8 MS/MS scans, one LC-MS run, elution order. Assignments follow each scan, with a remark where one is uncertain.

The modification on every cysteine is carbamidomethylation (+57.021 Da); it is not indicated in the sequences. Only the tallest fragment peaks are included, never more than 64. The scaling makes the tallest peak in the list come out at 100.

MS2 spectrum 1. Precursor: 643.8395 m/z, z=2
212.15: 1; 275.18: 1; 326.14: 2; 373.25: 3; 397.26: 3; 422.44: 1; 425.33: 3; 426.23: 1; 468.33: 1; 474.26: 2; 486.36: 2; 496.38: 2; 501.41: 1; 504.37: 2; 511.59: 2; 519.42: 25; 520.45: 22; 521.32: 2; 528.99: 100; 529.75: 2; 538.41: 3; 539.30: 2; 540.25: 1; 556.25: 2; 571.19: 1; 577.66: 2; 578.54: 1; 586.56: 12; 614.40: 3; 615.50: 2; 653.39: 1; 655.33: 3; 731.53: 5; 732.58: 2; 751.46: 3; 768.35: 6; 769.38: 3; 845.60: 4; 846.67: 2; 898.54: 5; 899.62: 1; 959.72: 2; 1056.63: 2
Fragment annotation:
y4	519.42
y6 +VL	731.53
y7 +N	845.60
y9++ +PN	528.99
y10++ +D	586.56
b5	556.25
b6 +V	655.33
b7 +L	768.35
y5-H2O	614.40
b4-NH3	425.33
b7-NH3	751.46
b4-NH3 M+1	426.23
y6 M+1	732.58
b7 M+1	769.38
y7 M+1	846.67
Best match: DDPNNVLPFKK, probability 99%
Error: -1.7 ppm
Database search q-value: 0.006
Order not shown by the fragments: P3-N4, P8-K11

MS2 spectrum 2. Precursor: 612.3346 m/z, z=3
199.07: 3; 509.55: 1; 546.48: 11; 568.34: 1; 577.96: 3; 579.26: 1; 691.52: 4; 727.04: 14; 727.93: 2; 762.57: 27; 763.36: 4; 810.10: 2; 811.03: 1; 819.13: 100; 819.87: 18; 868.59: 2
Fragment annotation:
y11++	577.96
y13++ +NI	691.52
y14++ +A	727.04
y15++ +A	762.57
y16++ +I	819.13
y16+++	546.48
y17++ +V	868.59
b2 +VV	199.07
b6	568.34
y16-H2O++	810.10
Best match: VVIAANIGSVEDSYAAKK, probability 90%
Error: -0.9 ppm
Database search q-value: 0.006
Order not shown by the fragments: G8-K18

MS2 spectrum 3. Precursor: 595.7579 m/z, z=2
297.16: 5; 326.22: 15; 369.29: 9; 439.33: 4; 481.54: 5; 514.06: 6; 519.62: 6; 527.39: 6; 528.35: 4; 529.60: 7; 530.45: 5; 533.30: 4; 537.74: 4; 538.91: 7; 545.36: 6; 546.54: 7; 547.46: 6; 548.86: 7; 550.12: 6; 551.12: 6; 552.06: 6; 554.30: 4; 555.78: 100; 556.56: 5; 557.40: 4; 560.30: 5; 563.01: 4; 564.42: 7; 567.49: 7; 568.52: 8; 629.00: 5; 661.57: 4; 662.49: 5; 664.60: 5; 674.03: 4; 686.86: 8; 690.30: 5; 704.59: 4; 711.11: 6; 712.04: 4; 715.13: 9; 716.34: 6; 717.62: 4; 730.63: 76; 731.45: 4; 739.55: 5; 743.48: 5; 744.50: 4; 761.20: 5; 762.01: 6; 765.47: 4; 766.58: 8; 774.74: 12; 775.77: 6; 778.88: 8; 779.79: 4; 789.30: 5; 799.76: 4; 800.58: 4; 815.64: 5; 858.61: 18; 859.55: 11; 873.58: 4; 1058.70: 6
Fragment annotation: nothing assigned
Best match: no peptide assigned

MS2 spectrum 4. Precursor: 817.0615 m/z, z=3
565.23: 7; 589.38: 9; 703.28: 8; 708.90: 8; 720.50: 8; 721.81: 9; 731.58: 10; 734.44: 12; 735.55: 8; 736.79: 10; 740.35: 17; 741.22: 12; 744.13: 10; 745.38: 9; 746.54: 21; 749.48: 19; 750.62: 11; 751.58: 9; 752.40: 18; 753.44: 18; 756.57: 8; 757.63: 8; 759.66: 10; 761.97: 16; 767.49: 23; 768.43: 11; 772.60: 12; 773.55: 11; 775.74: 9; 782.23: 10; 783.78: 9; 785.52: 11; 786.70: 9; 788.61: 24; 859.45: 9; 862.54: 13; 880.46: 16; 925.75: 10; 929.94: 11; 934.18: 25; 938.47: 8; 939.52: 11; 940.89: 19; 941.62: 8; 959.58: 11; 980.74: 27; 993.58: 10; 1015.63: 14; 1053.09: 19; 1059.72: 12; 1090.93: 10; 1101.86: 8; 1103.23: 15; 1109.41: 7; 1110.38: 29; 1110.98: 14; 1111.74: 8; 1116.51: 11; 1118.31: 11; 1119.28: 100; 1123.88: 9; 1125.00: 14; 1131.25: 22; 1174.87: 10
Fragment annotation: nothing assigned
Best match: no peptide assigned

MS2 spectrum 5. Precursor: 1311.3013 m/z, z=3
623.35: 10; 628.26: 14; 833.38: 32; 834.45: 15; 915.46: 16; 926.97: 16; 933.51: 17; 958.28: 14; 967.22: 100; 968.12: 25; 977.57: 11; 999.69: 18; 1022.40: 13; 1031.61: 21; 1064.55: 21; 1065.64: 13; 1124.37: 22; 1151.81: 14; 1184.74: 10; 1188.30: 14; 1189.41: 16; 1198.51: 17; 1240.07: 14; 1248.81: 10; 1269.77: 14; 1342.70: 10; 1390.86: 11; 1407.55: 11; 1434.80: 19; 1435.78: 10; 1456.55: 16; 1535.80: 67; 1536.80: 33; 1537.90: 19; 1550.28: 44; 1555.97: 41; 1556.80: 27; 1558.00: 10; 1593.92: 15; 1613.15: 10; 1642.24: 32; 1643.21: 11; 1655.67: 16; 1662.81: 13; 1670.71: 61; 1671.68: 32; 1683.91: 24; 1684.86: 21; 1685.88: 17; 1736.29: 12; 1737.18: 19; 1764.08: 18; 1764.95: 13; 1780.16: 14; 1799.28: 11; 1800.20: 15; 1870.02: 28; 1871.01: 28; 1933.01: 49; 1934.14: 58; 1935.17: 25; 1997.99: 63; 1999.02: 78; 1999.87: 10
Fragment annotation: nothing assigned
Best match: no peptide assigned

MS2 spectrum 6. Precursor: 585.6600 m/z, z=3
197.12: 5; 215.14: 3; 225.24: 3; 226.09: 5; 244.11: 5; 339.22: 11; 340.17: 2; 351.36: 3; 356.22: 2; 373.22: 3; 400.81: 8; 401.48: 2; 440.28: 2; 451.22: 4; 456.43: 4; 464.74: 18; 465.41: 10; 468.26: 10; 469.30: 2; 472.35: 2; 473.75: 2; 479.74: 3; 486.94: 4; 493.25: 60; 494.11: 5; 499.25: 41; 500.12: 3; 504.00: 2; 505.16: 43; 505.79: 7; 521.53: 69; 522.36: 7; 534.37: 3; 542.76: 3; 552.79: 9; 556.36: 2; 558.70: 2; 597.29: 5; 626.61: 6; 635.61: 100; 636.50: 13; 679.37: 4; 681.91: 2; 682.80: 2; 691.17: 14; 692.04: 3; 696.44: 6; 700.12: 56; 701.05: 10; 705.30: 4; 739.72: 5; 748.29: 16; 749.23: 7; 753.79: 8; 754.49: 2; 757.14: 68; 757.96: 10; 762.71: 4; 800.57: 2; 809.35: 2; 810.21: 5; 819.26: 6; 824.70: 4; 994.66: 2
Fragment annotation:
y7	800.57
y7++	400.81
y8++ +Q	464.74
y9++ +L	521.53
y11++ +EV	635.61
y12++ +E	700.12
y13++ +N	757.14
y13+++	505.16
y12-H2O++	691.17
b3-H2O	339.22
b4-H2O	468.26
b5-H2O	597.29
a2	215.14
y13-H2O++ or y13-NH3++	748.29
b4-H2O M+1	469.30
Best match: EINEEVLQVIRDVAK, probability 98%
Error: +0.4 ppm
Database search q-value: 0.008
Order not shown by the fragments: E1-I2, E5-V6, V9-K15

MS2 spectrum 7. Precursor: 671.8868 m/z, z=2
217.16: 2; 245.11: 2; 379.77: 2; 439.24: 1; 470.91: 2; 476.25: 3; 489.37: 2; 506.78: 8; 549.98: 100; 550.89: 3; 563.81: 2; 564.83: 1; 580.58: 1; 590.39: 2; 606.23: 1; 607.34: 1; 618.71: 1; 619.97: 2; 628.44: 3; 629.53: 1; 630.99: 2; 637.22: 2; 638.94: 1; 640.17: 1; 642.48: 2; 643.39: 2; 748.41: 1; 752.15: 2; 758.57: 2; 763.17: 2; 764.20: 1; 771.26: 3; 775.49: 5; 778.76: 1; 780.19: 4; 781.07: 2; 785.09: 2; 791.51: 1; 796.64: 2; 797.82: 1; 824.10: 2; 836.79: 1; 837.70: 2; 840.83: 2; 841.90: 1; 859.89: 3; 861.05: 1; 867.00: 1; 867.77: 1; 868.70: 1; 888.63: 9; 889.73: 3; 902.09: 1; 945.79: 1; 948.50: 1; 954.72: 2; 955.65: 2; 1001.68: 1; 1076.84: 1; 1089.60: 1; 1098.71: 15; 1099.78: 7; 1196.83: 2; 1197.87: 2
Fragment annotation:
y4	476.25
y7 +DAL	775.49
y8 +I	888.63
y10 +PI	1098.71
y10++	549.98
b9	954.72
y6-H2O	642.48
y8 M+1	889.73
y10 M+1	1099.78
Best match: MIPIIDALSEIK, probability 98%
Error: +0.9 ppm
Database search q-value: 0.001
Order not shown by the fragments: M1-I2, P3-I4, D6-L8, E10-K12

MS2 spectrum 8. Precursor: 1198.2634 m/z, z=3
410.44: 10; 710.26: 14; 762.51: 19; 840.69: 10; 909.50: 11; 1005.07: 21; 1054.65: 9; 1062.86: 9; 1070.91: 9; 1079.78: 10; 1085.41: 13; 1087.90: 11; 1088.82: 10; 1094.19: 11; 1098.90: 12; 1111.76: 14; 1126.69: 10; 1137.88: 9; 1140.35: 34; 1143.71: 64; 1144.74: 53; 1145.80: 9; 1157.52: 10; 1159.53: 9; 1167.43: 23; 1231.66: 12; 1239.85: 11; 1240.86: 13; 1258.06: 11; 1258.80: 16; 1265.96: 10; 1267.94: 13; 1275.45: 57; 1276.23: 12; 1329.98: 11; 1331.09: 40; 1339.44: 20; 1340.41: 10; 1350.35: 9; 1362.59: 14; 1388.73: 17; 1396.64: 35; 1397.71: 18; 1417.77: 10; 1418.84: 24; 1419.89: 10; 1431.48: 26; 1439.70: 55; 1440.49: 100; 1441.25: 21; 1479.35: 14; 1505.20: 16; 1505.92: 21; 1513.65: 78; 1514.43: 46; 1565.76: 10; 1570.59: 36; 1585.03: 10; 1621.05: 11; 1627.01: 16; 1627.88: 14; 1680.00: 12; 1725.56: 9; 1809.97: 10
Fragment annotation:
y6	762.51
y7 +F	909.50
y9 +PH	1143.71
y12 +GSM	1418.84
y12++	710.26
y13 +F	1565.76
y14 +N	1680.00
y14++	840.69
y17++ +SLE	1005.07
y18++ +V	1054.65
y19++ +N	1111.76
y20++ +G	1140.35
y22++ +QA	1239.85
y23++ +A	1275.45
y24++ +Q	1339.44
y25++ +N	1396.64
y26++ +S	1439.70
y27++ +F	1513.65
y29++ +NL	1627.01
y9-NH3	1126.69
y9 M+1	1144.74
y12 M+1	1419.89
Best match: IGGINLFSNQAQAGNVSLENFGSMPHFLIQNFK, probability 90%
Error: -6.9 ppm
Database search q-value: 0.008
Order not shown by the fragments: I1-I4, N5-L6, Q12-A13, S17-E19, G22-M24, P25-H26, L28-K33

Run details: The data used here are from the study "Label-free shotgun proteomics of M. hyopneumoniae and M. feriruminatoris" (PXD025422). The study covers Mesomycoplasma hyopneumoniae 232 and Mycoplasma feriruminatoris. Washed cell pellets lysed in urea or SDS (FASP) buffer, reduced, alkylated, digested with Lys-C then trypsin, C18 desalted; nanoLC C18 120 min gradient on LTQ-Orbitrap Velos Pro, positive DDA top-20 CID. Sample details: strain: 232; material: cells; medium: Hayflick medium without glucose with 0.5% sodium pyruvate; time: 48 h growth. Protease used: trypsin. Precursors were fragmented using CID; instrument: LTQ Orbitrap Velos. Fragment tolerance: 0.5 m/z.